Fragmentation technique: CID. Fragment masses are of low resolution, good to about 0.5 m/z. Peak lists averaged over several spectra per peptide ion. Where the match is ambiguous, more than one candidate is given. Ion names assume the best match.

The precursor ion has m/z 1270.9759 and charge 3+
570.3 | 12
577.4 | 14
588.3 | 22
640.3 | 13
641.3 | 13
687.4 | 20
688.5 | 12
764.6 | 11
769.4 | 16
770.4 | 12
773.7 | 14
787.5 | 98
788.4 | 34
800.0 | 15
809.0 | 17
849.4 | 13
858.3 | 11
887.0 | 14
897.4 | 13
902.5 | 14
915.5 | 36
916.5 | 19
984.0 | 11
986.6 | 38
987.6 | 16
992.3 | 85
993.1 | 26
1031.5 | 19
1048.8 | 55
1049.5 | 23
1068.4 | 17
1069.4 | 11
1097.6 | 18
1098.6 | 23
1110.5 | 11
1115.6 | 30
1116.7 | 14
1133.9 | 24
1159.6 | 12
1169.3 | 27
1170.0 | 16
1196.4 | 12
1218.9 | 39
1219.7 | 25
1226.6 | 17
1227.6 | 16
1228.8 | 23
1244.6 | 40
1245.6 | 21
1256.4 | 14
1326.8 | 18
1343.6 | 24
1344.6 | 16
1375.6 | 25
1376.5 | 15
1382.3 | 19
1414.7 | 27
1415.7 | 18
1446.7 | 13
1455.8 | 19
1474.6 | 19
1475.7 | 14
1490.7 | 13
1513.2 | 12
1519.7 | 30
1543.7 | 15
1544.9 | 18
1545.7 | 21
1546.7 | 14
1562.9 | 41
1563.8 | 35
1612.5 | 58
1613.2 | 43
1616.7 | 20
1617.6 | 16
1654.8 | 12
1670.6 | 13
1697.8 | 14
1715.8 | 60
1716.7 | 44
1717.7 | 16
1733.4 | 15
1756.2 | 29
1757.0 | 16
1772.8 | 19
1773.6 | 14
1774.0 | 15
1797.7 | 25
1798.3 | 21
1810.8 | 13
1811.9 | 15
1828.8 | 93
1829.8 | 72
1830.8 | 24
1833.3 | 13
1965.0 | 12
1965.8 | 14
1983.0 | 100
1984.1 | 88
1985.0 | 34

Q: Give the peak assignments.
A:
577.4,y(5)
787.5,y(7) +PI
915.5,y(8) +K
986.6,y(9) +A
1115.6,y(10) +E
1244.6,y(11) +E
1343.6,y(12) +V
1414.7,y(13) +A
1543.7,y(14) +E
1772.8,y(16) +TQ
887.0,y(16)++
1983.0,y(18) +PI
992.3,y(18)++
1048.8,y(19)++ +L
1169.3,y(22)++ +AAV
1218.9,y(23)++ +V
1326.8,y(25)++ +TD
1490.7,y(28)++ +AEQ
1562.9,y(30)++ +SG
1612.5,y(31)++ +V
1756.2,y(34)++ +ATD
588.3,b(6)
687.4,b(7) +V
902.5,b(10) +SGA
1031.5,b(11) +E
1159.6,b(12) +Q
1375.6,b(14) +TD
1474.6,b(15) +V
1545.7,b(16) +A
1616.7,b(17) +A
809.0,b(17)++
1715.8,b(18) +V
858.3,b(18)++
1828.8,b(19) +L
1513.2,b(30)++
1797.7,b(35)++
769.4,y(7)-H2O
1097.6,y(10)-H2O
1226.6,y(11)-H2O
1654.8,y(15)-NH3
1697.8,b(18)-H2O
849.4,b(18)-H2O++
788.4,y(7) iso1
916.5,y(8) iso1
987.6,y(9) iso1
1116.7,y(10) iso1
1245.6,y(11) iso1
1344.6,y(12) iso1
1376.5,b(14) iso1
1415.7,y(13) iso1
1475.7,b(15) iso1
1546.7,b(16) iso1
1617.6,b(17) iso1
1716.7,b(18) iso1
1829.8,b(19) iso1
1984.1,y(18) iso1

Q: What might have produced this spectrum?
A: {"KGDATDVSGAEQTDVAAVLPITQEAVEEAKPITEEAK": "very high"}